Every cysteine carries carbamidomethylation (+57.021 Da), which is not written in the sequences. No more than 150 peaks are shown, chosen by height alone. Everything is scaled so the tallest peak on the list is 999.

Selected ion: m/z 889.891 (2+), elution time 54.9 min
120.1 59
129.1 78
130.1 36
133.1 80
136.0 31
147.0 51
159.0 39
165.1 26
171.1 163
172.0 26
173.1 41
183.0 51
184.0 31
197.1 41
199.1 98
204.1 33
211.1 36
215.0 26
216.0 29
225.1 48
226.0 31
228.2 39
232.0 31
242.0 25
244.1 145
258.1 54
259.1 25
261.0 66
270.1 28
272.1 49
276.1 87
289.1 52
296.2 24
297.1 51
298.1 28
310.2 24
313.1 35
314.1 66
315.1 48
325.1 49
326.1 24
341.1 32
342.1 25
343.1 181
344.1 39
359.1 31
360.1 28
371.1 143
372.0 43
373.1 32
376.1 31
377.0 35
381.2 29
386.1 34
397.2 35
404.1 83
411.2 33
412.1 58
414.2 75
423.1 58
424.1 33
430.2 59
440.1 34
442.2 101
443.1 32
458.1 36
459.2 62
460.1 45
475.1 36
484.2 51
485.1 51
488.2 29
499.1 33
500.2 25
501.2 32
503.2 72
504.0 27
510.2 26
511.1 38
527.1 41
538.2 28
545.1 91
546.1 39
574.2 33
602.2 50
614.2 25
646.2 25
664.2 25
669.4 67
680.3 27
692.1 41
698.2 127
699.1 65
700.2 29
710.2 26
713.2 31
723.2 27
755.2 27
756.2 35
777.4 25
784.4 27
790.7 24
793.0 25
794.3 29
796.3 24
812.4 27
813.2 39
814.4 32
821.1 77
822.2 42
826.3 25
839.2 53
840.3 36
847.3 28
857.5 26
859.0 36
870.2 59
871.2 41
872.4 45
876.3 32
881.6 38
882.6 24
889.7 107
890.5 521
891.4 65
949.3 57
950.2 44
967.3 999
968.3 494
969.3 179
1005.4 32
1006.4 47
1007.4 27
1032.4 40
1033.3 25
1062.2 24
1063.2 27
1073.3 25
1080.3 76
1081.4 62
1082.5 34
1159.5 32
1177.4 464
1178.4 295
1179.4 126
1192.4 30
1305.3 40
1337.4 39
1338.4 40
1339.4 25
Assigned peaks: y1 +K (147.0) | y2 +E (276.1) | y3 +F (423.1) | y4 +D (538.2) | y5 +C (698.2) | y6 +D (813.2) | y7 +G (870.2) | y8 +P (967.3) | y10 +PL (1177.4) | b2 +VV (199.1) | b3 +D (314.1) | b4 +G (371.1) | b5 +A (442.2) | b6 +C (602.2) | b8 +PL (812.4) | y1-18 (129.1) | y2-18 (258.1) | y8-18 (949.3) | b3-18 (296.2) | b8-18 (794.3) | a2 (171.1) | a4 (343.1) | a5 (414.2) | a6 (574.2) | imm. F (120.1) | b4 iso1 (372.0) | b5 iso1 (443.1) | y7 iso1 (871.2) | y8 iso1 (968.3) | y10 iso1 (1178.4)
Best candidate: VVDGACPLPGDCDFEK
Confidence: almost certain
Formula: C75H115N19O27S2
Monoisotopic mass: 1777.7651 Da
Share of listed intensity explained: 43%
Cleavages seen: 13 of 15
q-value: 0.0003
Source protein: MAM and LDL-receptor class A domain-containing protein 1-like (A0A913XHN7)
Taxon: Exaiptasia diaphana
Measured neutral mass: 1777.767 Da
Stretches of unproven order: P7-L8

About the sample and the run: Origin (species): Exaiptasia diaphana. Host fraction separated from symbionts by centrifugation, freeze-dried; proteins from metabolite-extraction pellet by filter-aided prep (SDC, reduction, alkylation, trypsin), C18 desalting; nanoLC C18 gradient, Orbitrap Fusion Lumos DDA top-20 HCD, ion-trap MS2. For digestion, trypsin was used. Which instrument and fragmentation? Orbitrap Fusion Lumos and HCD. Fragment tolerance: 0.5 m/z.